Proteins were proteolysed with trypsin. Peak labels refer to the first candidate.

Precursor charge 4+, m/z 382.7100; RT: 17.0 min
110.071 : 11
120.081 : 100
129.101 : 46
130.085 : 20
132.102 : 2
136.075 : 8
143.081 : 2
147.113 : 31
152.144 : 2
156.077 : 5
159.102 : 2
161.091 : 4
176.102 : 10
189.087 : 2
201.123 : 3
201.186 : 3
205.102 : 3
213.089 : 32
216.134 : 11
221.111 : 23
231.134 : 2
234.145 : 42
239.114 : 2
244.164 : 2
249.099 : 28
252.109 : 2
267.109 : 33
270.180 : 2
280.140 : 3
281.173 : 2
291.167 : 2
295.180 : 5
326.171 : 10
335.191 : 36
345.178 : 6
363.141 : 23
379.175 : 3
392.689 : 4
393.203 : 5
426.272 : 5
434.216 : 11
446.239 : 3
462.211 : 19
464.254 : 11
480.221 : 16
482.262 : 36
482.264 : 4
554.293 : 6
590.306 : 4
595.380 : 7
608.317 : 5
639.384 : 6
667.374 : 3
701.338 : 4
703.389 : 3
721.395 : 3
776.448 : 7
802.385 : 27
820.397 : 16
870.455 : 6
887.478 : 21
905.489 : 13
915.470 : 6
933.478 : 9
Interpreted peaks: 147.113: y1, 234.145: y2, 335.191: y3, 482.262: y4, 267.109: b2, 480.221: b4, 608.317: b5, 820.397: b7, 933.478: b8, 129.101: y1-H2O, 130.085: y1-NH3, 216.134: y2-H2O, 464.254: y4-H2O, 249.099: b2-H2O, 363.141: b3-H2O, 462.211: b4-H2O, 590.306: b5-H2O, 802.385: b7-H2O, 915.470: b8-H2O, 239.114: a2, 905.489: a8, 161.091: internal TS-CO, 189.087: internal TS, 213.089: internal PD, 252.109: internal HN, 326.171: internal PDI, 110.071: immonium H, 120.081: immonium F
Proposed peptide: EHNVKPDILFTSK (near certain, 99%)
Modified residues: none
Formula: C69H110N18O21
Bond coverage: 9 of 12
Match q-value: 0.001